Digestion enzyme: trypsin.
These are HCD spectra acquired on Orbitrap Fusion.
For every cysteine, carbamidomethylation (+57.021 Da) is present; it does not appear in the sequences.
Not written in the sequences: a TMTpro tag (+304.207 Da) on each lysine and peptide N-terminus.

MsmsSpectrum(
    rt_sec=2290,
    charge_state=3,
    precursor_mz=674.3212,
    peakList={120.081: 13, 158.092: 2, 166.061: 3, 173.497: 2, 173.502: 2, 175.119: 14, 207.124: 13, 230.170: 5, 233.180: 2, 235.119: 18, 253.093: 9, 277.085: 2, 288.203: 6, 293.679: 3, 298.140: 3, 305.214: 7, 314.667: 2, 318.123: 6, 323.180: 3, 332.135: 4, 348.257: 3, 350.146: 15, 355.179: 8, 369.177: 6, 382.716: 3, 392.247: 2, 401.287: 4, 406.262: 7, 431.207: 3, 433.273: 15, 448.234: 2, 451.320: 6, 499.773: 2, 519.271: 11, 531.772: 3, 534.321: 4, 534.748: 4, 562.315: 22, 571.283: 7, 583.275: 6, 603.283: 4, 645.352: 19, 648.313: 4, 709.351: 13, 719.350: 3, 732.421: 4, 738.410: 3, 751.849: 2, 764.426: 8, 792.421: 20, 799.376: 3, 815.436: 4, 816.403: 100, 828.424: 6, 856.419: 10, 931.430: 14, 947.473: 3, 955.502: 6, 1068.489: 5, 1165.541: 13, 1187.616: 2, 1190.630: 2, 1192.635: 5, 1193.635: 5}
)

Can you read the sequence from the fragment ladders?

The 3+ precursor ion, m/z 674.3212, has neutral mass 2019.942 Da.

y series read C-terminus first; origin at water plus a proton (19.018):
y1 175.119: +156.101 = R
y3 448.234: +273.115 = maybe C(+57.02) + L/I, or S + W; order not shown
y4 519.271: +71.037 = A
y5 648.313: +129.042 = E
y6 719.350: +71.037 = A
y7 816.403: +97.053 = P
y8 931.430: +115.027 = D
y9 1068.489: +137.059 = H
y10 1165.541: +97.052 = P
The whole peptide (MH+) lies 855.41 above the last y ion, matching an unassigned stretch

The b-ion series, read from the N-terminus, with a start of 1.007 (one proton):
b1 433.273: +432.266 = Q with the terminal +304.21
b2 562.315: +129.042 = E
b3 709.351: +147.036 = M(+15.99)
b4 856.419: +147.068 = F

Together the steps give QEM[+15.9949]FPHDPAEA<273.115>R, with each open stretch written as its mass.

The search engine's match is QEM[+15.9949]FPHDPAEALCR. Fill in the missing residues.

273.115 = LC[+57.0215] (calculated 273.115)
Peptide mass: 2019.947 Da (calculated).

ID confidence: secure, 99%
Fragment matches: y1 at 175.119, y3 at 448.234, y4 at 519.271, y5 at 648.313, y6 at 719.350, y7 at 816.403, y8 at 931.430, y9 at 1068.489, y9²⁺ at 534.748, y10 at 1165.541, y10²⁺ at 583.275, b1 at 433.273, b2 at 562.315, b3 at 709.351, b4 at 856.419, b7²⁺ at 603.283, b10²⁺ at 751.849, y1-NH3 at 158.092, y2-NH3 at 318.123, y3-NH3 at 431.207, y7-NH3 at 799.376, b3-CH4SO at 645.352, b4-CH4SO at 792.421, a2 at 534.321, a4 at 828.424, int(PH-CO) at 207.124, int(PH) at 235.119, int(HD) at 253.093, int(EM[+15.9949]) at 277.085, int(PAE) at 298.140, int(PHD) at 350.146, int(PAEA) at 369.177, immonium F at 120.081, intact tag at 305.214